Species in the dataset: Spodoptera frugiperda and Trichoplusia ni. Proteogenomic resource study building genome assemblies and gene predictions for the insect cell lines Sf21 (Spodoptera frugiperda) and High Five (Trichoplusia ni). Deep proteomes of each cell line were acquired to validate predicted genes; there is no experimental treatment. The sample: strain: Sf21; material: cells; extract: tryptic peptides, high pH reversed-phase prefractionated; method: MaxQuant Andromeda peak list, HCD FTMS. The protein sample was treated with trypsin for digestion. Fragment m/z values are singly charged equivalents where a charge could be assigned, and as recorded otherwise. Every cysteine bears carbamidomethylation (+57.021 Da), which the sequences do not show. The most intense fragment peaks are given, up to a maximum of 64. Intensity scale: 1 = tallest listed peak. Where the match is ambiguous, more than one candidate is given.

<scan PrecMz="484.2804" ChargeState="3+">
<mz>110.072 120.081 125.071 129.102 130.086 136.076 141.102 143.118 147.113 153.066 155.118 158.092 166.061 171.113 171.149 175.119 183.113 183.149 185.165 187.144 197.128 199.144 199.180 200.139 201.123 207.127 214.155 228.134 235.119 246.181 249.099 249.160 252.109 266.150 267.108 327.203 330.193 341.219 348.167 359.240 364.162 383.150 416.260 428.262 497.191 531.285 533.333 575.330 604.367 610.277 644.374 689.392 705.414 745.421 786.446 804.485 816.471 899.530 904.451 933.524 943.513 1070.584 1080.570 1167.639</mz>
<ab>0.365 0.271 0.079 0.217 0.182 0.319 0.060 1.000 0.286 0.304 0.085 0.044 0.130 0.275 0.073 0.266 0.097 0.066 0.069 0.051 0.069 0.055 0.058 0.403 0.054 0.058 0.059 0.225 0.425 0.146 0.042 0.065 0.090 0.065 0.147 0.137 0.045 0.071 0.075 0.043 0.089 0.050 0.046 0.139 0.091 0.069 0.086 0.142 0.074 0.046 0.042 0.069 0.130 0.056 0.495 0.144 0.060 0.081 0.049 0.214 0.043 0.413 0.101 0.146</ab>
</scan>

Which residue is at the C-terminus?
Lysine (K)

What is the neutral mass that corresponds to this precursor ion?
1449.819 Da, obtained as 3 × (m/z − 1.00728).

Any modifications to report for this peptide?
None to report.

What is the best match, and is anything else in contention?
GLLPHEVTASSLVK
Posterior probability: 0.99

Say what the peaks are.
imm(H) = 110.072 | y1-H2O = 129.102 | y1-NH3 = 130.086 | a2 = 143.118 | y1 = 147.113 | b2 = 171.113 | y2 = 246.181 | internal PHE = 364.162 | y5 = 533.333 | y6 = 604.367 | y7 = 705.414 | y8 = 804.485 | y9 = 933.524 | y10 = 1070.584 | y11 = 1167.639

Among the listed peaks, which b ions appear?
b2.

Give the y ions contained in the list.
y1, y2, y5, y6, y7, y8, y9, y10 and y11.